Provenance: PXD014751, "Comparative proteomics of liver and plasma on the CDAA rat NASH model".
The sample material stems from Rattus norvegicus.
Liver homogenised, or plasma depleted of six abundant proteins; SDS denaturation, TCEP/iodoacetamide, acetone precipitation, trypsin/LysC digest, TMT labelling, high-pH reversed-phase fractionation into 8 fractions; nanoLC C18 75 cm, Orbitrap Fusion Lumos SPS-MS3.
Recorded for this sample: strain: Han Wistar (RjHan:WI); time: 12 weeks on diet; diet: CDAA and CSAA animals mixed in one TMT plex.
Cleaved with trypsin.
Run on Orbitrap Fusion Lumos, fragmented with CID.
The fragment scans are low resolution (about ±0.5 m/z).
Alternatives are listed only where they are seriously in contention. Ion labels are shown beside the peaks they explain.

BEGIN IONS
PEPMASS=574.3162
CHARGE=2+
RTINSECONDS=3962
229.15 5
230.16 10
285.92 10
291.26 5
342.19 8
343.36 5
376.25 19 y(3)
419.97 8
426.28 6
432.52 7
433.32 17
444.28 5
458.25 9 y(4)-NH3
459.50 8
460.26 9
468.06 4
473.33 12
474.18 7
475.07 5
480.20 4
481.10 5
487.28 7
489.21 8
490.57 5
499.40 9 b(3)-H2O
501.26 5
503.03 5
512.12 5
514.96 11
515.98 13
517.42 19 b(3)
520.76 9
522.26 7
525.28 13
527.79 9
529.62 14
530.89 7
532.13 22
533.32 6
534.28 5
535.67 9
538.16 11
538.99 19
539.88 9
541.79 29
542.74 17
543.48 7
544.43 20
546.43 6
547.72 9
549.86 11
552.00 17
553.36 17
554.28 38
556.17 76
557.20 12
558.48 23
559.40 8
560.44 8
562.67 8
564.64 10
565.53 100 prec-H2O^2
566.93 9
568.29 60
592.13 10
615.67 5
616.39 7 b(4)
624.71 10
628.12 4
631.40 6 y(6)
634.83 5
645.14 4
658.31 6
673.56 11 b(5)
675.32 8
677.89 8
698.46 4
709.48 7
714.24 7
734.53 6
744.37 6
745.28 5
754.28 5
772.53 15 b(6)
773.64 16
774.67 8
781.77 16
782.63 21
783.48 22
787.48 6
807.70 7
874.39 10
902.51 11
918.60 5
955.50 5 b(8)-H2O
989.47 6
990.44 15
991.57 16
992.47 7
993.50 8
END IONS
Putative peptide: [TMT6plex]-GTEVGVSNR (fairly confident, 95%)
Modifications: a TMT 6/10/11-plex tag on the N-terminus
Formula: C44[13C]4H83N14[15N]O17
Theoretical neutral mass: 1146.6196 Da
Mass error: -1.5 ppm
Backbone bonds with an ion: 4 of 8
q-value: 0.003
From protein: Sulfate anion transporter 1 (Slc26a1, P45380)
Residues: 580-588
Precursor neutral mass: 1146.618 Da
Stretches of unproven order: G1-E3, S7-R9